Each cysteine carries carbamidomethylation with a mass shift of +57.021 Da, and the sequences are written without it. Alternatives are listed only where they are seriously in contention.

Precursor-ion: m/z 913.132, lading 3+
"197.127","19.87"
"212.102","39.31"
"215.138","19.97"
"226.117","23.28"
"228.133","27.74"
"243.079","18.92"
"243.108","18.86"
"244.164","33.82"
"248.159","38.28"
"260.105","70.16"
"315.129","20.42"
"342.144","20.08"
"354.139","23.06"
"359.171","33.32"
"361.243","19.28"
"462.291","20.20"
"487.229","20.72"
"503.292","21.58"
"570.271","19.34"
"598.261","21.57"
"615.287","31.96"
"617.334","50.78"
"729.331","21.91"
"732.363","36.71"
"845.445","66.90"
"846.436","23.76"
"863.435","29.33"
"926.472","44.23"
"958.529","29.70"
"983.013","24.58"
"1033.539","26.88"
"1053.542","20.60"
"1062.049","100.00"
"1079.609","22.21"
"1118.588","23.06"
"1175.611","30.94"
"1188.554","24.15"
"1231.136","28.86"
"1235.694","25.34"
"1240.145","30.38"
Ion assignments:
248.159	y2+
361.243	y3+
462.291	y4+
926.472	y17++
983.013	y18++
1033.539	y19++
1062.049	y20++
1118.588	y21++
1175.611	y22++
260.105	b2+
615.287	b5+
1053.542	y20-NH3++
1231.136	y23-NH3++
243.079	b2-NH3+
598.261	b5-NH3+
197.127	internal TI-H2O
215.138	internal TI
228.133	internal NL
243.108	internal QN
Possible sequences:
* MQQNLGTITGGDSNDRDFLVLTLTK	90%
Modifications: none
Matched intensity: 50%
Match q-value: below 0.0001
Source protein: Phosphatidylinositol 3,4,5-trisphosphate 3-phosphatase and dual-specificity protein phosphatase PTEN (ptenb, A0A671XGH0)
Position in protein: 388-412
Protein's organism: Sparus aurata
Precursor neutral mass: 2736.374 Da

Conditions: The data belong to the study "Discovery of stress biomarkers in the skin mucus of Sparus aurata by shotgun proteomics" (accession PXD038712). Sample organism: Sparus aurata. Sample conditions: material: skin mucus; treatment: hypoxia. The digesting enzyme was trypsin. The peptides were measured on Q Exactive.